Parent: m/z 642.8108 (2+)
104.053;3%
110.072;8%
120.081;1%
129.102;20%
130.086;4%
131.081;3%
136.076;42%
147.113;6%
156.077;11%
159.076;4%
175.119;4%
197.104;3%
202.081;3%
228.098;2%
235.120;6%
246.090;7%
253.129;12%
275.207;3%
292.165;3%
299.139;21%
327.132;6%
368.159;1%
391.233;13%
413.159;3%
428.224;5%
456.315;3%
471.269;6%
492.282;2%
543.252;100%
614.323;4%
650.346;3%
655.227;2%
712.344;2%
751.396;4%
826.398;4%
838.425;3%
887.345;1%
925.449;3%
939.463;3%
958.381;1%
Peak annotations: 147.113 (y1); 391.233 (y3); 492.282 (y4); 650.346 (y6); 751.396 (y7); 838.425 (y8); 925.449 (y9); 159.076 (b2); 129.102 (y1-H2O); 130.086 (y1-NH3); 228.098 (b3-H2O); 131.081 (a2); 120.081 (immonium F)
Ranked matches:
  ASSNSSTSATPFK (confidence 90%)
PTMs: none
Molecular formula: C53H85N15O22
Monoisotopic mass: 1283.5994 Da
Precursor mass error: +6.0 ppm
Share of listed intensity explained: 20%
Protein: 60S ribosome biogenesis protein Mak11 (NCU07864, Q7SBU5)

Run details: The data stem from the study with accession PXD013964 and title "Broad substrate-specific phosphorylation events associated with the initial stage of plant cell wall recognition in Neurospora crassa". Sample organism: Neurospora crassa. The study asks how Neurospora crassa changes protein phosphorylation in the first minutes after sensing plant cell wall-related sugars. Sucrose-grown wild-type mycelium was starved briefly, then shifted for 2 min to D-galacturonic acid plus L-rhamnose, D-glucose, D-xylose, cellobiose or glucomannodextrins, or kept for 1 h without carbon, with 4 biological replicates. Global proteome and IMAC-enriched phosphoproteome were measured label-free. Sample conditions: strain: FGSC 2489; genotype: wild type; medium: Vogel's salts, pre-grown on 2% sucrose; treatment: glucomannodextrins; dose: 2 mM; time: 2 minute. Digest: trypsin. Mass spectrometer used: Q Exactive.